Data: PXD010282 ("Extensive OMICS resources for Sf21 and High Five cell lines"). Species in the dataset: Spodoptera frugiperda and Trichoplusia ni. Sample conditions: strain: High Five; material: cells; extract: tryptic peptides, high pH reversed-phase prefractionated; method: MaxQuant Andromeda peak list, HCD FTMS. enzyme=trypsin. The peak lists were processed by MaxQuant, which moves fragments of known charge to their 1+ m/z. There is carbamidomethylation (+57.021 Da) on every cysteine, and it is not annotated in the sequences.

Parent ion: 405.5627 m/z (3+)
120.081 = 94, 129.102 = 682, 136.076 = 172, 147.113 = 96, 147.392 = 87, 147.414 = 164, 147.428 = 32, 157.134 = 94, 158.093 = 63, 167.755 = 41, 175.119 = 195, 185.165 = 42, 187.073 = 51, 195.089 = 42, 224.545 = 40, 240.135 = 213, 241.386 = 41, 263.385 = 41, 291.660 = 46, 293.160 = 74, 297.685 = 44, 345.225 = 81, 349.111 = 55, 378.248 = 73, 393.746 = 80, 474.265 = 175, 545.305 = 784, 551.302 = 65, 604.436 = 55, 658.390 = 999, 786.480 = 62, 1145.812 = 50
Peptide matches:
1) IADEKLAELGR	high
Elemental formula: C52H91N15O18 | Calculated mass: 1213.6667 Da | Explained intensity: 55% | Residues the ladder does not order: A2-E4, L9-G10
Identified fragments:
| m/z | ion |
|---|---|
| 157.13 | a2 |
| 158.09 | y1-17 |
| 175.12 | y1 |
| 187.07 | internal AD |
| 345.23 | y3 |
| 393.75 | y7^2 |
| 474.27 | y4 |
| 545.31 | y5 |
| 551.30 | y10^2 |
| 658.39 | y6 |
| 786.48 | y7 |